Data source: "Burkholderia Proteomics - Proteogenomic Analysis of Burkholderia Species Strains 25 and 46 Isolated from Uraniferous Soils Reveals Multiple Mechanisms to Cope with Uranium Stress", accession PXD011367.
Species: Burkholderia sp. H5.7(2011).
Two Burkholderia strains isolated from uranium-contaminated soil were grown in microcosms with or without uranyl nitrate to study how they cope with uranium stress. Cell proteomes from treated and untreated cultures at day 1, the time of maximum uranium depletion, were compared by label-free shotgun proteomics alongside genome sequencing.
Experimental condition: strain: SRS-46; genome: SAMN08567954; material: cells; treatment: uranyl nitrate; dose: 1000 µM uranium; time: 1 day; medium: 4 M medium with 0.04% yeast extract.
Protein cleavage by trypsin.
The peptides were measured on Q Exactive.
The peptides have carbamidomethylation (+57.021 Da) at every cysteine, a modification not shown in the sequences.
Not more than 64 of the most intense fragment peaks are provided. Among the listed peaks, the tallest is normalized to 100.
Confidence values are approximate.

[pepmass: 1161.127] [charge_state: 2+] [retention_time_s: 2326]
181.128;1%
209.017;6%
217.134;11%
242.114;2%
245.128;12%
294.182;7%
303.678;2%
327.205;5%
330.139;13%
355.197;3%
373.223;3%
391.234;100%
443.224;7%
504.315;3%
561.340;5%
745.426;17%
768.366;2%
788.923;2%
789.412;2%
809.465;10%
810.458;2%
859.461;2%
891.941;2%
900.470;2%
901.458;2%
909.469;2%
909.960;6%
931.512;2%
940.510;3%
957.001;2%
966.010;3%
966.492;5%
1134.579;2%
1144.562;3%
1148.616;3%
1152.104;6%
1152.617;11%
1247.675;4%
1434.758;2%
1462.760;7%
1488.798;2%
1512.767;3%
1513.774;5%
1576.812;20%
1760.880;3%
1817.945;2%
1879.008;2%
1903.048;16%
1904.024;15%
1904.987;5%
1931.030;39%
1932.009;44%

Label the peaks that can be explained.
y2 (294.182), y3 (391.234), y4 (504.315), y5 (561.340), y7 (745.426), y8 (859.461), y16 (1512.767), y19 (1879.008), b3 (330.139), b4 (443.224), b7 (809.465), b11 (1148.616), b12 (1247.675), b15 (1462.760), b16 (1576.812), b16^2 (788.923), b18 (1760.880), b19 (1817.945), b19^2 (909.469), b20 (1931.030), b20^2 (966.010), y3-H2O (373.223), y19-NH3^2 (931.512), b19-H2O^2 (900.470), b20-H2O^2 (957.001), precursor-H2O^2 (1152.104), precursor-NH3^2 (1152.617), internal PF-CO (217.134), internal PSG (242.114), internal PF (245.128), internal PSGI (355.197), y16 M+1 (1513.774)

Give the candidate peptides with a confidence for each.
1. NSQLPLRPGANVGSANPSGIPFK	firm

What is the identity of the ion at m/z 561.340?
The m/z 561.340 peak is y5, meaning the last 5 residues (GIPFK), charge 1+.

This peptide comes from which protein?
Amino acid ABC transporter substrate-binding protein (fliY_6, A0AAE8T2B9, Burkholderia cepacia), residues 202 to 224; it is shared, with other genes numbering 10.